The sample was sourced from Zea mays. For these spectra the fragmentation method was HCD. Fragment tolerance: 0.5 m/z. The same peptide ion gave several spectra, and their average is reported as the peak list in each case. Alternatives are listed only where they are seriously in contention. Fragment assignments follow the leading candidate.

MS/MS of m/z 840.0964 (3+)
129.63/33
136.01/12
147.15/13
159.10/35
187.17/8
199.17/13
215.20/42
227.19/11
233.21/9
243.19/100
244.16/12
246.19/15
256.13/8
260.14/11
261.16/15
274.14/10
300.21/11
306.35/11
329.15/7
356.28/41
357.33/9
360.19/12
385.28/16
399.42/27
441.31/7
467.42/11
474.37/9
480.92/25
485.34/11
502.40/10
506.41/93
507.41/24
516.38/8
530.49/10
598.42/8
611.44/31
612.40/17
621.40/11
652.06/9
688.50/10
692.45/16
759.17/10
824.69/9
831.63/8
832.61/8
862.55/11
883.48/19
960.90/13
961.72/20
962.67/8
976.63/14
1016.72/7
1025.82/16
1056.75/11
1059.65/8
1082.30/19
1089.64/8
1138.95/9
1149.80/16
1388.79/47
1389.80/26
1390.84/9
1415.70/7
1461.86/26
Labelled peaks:
136.01: Imm-Y
147.15: y_1
215.20: a_2
243.19: b_2
246.19: y_2
356.28: b_3
357.33: b_3 isotope
441.31: a_4
506.41: y_4
507.41: y_4 isotope
598.42: b_5
621.40: y_5
692.45: y_6
759.17: y_14++
824.69: y_15++
862.55: y_8
960.90: y_18++
976.63: y_9
1016.72: y_19-H2O++
1025.82: y_19++
1082.30: y_20++
1089.64: y_10
1138.95: y_21++
1388.79: y_13
1389.80: y_13 isotope
Possible sequences:
1. LEILEGTDMKPSDINGLADPYVK: firm, 99%
Modified residues: none | Share of listed intensity explained: 52%